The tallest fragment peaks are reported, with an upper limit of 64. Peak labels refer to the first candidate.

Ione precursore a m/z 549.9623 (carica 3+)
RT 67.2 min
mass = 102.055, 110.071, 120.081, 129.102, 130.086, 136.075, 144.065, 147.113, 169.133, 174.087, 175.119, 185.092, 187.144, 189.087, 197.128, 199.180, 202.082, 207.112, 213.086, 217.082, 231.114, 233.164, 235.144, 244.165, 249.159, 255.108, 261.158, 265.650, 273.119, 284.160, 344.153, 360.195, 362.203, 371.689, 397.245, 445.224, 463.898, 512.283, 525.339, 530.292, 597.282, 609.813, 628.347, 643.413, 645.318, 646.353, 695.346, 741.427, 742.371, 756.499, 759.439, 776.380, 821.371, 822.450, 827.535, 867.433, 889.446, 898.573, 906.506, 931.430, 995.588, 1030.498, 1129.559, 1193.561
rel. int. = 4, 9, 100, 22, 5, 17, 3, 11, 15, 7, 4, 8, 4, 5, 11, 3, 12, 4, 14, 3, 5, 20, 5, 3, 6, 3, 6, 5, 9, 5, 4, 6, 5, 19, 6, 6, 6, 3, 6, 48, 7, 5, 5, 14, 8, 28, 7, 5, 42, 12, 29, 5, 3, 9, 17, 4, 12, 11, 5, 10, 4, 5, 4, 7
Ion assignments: 120.08 (immonium F), 530.29 (y5), 742.37 (y7), 759.44 (b7), 646.35 (b6), 129.10 (y1-H2O), 371.69 (y7++), 213.09 (internal PD), 889.45 (y8), 147.11 (y1), 645.32 (y6), 185.09 (internal PS), 261.16 (y2), 445.22 (y8++), 397.25 (internal PSVI), 741.43 (b7-H2O), 362.20 (y3), 906.51 (b8), 284.16 (internal PSV), 130.09 (y1-NH3), 265.65 (y5++), 628.35 (b6-H2O), 207.11 (a2), 512.28 (y5-H2O)
Possible peptides: {"SFKPSVIFPDPATNK": "near certain"}
Mods: none
Formula: C77H118N18O22
Monoisotopic mass: 1646.8668 Da
Intensity explained: 58%
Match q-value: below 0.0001
Protein match: Aspartate 1-decarboxylase (panD, A0A139LBR1)
Location: 100-114
Taxon: Bacteroides intestinalis
Observed mass: 1646.865 Da

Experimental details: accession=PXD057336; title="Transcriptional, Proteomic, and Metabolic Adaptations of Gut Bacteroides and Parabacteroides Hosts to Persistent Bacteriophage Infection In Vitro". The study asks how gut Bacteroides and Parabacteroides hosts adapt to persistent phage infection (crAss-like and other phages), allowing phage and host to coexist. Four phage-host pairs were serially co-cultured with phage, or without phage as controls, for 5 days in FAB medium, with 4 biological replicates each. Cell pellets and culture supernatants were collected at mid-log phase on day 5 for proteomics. Cleaved with trypsin. MS/MS on Orbitrap Exploris 480, fragmentation by HCD.